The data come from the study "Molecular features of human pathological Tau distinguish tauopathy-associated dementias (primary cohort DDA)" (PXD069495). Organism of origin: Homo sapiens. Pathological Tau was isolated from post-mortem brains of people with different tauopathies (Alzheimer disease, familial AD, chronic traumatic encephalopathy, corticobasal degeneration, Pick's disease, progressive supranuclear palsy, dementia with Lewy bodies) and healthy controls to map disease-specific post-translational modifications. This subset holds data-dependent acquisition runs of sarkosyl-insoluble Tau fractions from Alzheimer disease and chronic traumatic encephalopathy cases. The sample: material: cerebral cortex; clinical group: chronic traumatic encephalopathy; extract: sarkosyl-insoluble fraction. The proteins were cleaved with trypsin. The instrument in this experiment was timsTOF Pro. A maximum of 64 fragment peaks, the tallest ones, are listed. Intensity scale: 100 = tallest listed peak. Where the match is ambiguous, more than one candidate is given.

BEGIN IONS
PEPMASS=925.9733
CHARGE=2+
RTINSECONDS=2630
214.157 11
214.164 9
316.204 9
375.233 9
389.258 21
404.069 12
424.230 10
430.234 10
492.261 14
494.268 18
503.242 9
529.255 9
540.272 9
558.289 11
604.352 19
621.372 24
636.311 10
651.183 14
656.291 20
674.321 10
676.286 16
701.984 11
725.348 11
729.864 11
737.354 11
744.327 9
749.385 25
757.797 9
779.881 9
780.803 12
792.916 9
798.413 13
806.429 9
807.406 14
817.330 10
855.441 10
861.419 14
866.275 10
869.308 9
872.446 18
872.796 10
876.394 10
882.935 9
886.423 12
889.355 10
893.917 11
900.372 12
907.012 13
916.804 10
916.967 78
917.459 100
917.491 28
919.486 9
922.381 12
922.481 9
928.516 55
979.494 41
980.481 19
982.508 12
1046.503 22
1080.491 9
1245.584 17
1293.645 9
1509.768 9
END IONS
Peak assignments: y4 (494.268), y8 (979.494), y11 (1293.645), b4 (430.234), b5 (558.289), b8 (872.446), b5-H2O (540.272), b6-NH3 (656.291), a2 (214.157), parent-H2O(2+) (916.967), parent-NH3(2+) (917.459)
Top candidate: QLTSQDAKPTC[+71.0371]LAEFK 90%
Modifications: propionamide on C11
Explained intensity: 32%
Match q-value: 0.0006
From protein: Protein-tyrosine kinase 2-beta (PTK2B, Q14289)
Protein positions: 288-303
Taxon: Homo sapiens
Precursor neutral mass: 1849.932 Da
Residues the ladder does not order: Q1-S4, D6-K8, P9-L12, A13-K16